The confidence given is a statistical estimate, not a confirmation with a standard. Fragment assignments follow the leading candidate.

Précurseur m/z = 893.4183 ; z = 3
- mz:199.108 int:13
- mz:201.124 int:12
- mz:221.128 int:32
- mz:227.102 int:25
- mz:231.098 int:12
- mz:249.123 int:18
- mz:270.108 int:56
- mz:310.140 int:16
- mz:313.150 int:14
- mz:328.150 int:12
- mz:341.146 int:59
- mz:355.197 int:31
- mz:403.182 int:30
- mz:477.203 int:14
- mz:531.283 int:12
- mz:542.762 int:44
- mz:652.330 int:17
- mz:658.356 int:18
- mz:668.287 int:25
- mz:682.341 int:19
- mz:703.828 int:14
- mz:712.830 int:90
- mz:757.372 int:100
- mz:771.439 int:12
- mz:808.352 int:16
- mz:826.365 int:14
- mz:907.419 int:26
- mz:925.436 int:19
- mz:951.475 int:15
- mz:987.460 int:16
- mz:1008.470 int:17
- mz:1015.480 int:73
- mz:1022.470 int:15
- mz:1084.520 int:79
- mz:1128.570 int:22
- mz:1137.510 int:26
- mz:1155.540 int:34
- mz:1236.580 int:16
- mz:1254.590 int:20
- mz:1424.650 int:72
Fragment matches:
PT internal: 199.108
TV internal: 201.124
a2: 221.128
EP internal: 227.102
TE internal: 231.098
b2: 249.123
PGD internal: 270.108
PTE-18 internal: 310.140
PTE internal: 328.150
PGDA internal: 341.146
PEK internal: 355.197
y4: 403.182
VTEM(+15.99) internal: 477.203
y5: 531.283
y10^2: 542.762
PEKPEA internal: 652.330
PTEPEK internal: 682.341
y14-18^2: 703.828
y14^2: 712.830
y7: 757.372
b7-18: 808.352
b7: 826.365
b8-18: 907.419
b8: 925.436
y9: 987.460
b9-18: 1008.470
y10: 1084.520
b10-18: 1137.510
b11-18: 1236.580
b11: 1254.590
y14: 1424.650
Match: TFTVTEM(+15.99)VTEVPGDAPTEPEKPEAS (90%)
Theoretical neutral mass: 2677.2317 Da; Mass error: +0.5 ppm; Protein: Immunoglobulin G-binding protein G (spg, P06654); Measured neutral mass: 2677.233 Da

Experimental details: The biological material was derived from Mus musculus. Recorded for this sample: material: brain. The proteins had been digested by trypsin. Mass spectrometer used: Q Exactive.